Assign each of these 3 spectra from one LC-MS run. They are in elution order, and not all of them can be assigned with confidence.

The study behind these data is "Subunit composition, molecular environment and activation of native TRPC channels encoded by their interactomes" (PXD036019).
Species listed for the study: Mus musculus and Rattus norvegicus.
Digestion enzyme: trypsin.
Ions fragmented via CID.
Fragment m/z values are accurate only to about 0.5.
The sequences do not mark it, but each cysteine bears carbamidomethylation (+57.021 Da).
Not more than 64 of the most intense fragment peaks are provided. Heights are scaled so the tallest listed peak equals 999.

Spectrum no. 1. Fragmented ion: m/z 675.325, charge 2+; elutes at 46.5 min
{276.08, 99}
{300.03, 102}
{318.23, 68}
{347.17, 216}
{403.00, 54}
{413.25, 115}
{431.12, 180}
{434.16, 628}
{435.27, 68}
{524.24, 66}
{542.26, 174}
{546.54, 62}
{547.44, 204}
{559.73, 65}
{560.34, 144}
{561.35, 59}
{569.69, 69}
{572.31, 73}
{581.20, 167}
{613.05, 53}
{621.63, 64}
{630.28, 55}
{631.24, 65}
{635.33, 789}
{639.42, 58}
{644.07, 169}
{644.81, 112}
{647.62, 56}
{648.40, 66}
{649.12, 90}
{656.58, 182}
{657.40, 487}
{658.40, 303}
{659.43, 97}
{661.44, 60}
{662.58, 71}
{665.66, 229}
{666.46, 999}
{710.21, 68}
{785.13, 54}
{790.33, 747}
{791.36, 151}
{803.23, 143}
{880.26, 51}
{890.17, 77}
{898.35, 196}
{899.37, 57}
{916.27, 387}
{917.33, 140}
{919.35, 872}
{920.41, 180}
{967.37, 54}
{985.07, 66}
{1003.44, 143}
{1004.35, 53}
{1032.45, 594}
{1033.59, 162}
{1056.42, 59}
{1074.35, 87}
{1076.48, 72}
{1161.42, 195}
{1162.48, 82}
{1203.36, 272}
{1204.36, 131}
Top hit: TSELEDQLSAEK
Reliability: almost certain
Next best: none found
Theoretical neutral mass: 1348.6358 Da | Stretches of unproven order: T1-S2, D6-Q7
Assigned peaks:
| m/z | ion |
|---|---|
| 276.08 | y2 |
| 300.03 | b3-H2O |
| 347.17 | y3 |
| 413.25 | b4-H2O |
| 431.12 | b4 |
| 434.16 | y4 |
| 435.27 | y4 isotope |
| 542.26 | b5-H2O |
| 560.34 | b5 |
| 561.35 | b5 isotope |
| 581.20 | y10^2+ |
| 666.46 | parent-H2O^2+ |
| 790.33 | y7 |
| 791.36 | y7 isotope |
| 803.23 | b7 |
| 898.35 | b8-H2O |
| 916.27 | b8 |
| 917.33 | b8 isotope |
| 919.35 | y8 |
| 920.41 | y8 isotope |
| 1003.44 | b9 |
| 1004.35 | b9 isotope |
| 1032.45 | y9 |
| 1033.59 | y9 isotope |
| 1056.42 | b10-H2O |
| 1074.35 | b10 |
| 1161.42 | y10 |
| 1162.48 | y10 isotope |
| 1203.36 | b11 |
| 1204.36 | b11 isotope |

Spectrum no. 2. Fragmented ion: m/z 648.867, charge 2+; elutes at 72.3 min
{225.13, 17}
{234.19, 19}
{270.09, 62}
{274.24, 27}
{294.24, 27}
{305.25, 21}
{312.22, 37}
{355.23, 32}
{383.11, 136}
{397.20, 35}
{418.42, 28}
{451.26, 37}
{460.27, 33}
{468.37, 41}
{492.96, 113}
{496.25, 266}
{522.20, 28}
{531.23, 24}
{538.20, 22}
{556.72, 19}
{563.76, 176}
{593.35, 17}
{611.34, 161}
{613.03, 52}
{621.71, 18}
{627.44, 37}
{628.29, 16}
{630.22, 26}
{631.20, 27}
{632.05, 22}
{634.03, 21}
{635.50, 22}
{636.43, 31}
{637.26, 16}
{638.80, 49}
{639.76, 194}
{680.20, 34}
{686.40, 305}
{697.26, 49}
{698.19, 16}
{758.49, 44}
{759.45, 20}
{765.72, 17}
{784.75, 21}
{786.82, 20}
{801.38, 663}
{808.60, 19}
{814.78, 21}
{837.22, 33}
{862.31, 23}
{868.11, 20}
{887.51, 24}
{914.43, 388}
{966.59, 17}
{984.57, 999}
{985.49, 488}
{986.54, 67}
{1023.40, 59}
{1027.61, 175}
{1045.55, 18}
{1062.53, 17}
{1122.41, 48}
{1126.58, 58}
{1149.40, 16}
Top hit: AVVILDPEWVR
Reliability: almost certain
Next best: none found
Theoretical neutral mass: 1295.7238 Da | Stretches of unproven order: A1-V2, P7-E8
Assigned peaks:
| m/z | ion |
|---|---|
| 270.09 | b3 |
| 274.24 | y2 |
| 355.23 | a4 |
| 383.11 | b4 |
| 460.27 | y3 |
| 468.37 | a5 |
| 496.25 | b5 |
| 563.76 | y9^2+ |
| 593.35 | b6-H2O |
| 611.34 | b6 |
| 639.76 | parent-H2O^2+ |
| 686.40 | y5 |
| 801.38 | y6 |
| 914.43 | y7 |
| 1023.40 | b9 |
| 1027.61 | y8 |
| 1122.41 | b10 |
| 1126.58 | y9 |

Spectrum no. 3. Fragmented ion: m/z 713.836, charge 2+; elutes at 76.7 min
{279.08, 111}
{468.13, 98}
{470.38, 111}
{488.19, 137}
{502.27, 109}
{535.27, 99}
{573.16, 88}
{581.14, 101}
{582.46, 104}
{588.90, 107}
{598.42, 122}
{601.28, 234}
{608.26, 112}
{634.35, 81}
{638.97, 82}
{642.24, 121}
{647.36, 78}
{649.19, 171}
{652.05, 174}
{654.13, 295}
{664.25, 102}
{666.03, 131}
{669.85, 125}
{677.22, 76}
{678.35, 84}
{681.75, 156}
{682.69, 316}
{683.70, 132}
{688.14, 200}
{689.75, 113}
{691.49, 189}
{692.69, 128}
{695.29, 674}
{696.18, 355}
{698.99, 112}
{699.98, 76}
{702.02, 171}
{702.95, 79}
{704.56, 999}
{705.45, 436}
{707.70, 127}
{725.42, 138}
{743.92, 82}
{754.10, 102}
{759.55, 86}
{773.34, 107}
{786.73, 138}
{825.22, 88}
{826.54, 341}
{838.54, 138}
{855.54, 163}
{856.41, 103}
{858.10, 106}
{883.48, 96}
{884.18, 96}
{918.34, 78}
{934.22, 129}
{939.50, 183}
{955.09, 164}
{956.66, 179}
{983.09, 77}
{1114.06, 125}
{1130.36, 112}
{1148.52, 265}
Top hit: no confident match